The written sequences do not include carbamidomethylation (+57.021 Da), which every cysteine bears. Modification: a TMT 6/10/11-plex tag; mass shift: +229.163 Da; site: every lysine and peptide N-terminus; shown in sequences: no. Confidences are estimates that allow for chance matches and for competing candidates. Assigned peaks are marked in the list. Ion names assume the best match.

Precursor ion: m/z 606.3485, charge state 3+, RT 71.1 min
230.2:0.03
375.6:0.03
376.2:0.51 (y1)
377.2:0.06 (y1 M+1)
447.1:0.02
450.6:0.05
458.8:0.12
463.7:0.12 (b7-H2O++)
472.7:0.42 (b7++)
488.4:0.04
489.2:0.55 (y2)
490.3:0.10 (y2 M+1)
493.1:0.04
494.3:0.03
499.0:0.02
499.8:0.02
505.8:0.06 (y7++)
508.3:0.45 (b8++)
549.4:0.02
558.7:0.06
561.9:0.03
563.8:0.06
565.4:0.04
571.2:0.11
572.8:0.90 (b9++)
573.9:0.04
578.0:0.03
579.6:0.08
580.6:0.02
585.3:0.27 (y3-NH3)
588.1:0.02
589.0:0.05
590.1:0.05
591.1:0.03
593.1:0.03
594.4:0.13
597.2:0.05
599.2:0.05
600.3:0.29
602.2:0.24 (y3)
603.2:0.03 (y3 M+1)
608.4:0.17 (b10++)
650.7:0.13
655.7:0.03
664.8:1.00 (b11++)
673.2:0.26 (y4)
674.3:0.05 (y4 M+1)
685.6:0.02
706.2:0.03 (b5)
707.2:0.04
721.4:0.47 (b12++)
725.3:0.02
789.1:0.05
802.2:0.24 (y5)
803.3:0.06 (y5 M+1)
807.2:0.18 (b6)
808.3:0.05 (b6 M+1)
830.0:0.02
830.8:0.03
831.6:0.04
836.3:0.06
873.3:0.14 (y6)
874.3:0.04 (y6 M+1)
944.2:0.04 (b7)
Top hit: NAFGSTHAEALLK
Chance of being right: 99%
Modifications: only the fixed ones; Elemental formula: C76[13C]8H135N19[15N]2O23; Theoretical neutral mass: 1816.0249 Da; Precursor mass error: -0.7 ppm; Stretches of unproven order: N1-S5

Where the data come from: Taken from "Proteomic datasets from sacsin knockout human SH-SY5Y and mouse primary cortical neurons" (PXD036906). The biological material was derived from Mus musculus. The protein sample was treated with trypsin for digestion. Which fragmentation method? CID. Low-resolution MS/MS; allow 0.5 m/z on fragment masses.